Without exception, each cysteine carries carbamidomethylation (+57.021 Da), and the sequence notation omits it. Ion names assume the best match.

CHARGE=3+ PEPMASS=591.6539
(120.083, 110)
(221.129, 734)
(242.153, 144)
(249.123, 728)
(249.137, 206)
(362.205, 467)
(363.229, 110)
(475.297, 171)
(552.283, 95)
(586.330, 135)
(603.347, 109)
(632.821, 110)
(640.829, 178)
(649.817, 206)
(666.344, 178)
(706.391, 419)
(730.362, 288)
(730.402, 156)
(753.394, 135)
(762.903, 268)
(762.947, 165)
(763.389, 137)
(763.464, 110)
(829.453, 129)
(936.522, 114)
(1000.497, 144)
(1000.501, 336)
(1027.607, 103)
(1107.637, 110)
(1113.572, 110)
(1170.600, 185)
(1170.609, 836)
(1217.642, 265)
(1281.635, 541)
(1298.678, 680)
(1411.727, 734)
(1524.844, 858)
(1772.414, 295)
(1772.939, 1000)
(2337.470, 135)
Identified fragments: 730.362: y6+; 1000.501: y9+ +GNV; 1113.572: y10+ +L; 1170.609: y11+ +G; 1298.678: y12+ +Q; 1411.727: y13+ +I; 706.391: y13++; 1524.844: y14+ +I; 249.123: b2+ +TF; 362.205: b3+ +I; 475.297: b4+ +I; 603.347: b5+ +Q; 1281.635: y12-NH3+; 640.829: y12-H2O++; 586.330: b5-NH3+; 221.129: a2+; 1772.939: precursor+; 120.083: imm(F)
Leading candidate: TFIIQGLGNVGLHTM[+15.9949]R [very likely, 90%]
Modified residues: oxidation on M15
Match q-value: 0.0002
Stretches of unproven order: T1-F2, G8-V10, G11-R16

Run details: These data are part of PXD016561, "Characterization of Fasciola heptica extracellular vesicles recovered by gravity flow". The sample under study is from Fasciola hepatica. Sample details: material: extracellular vesicles from excretory-secretory products; time: adult stage, 5 h culture; extract: gravity flow dialysis isolation. Digestion enzyme: trypsin.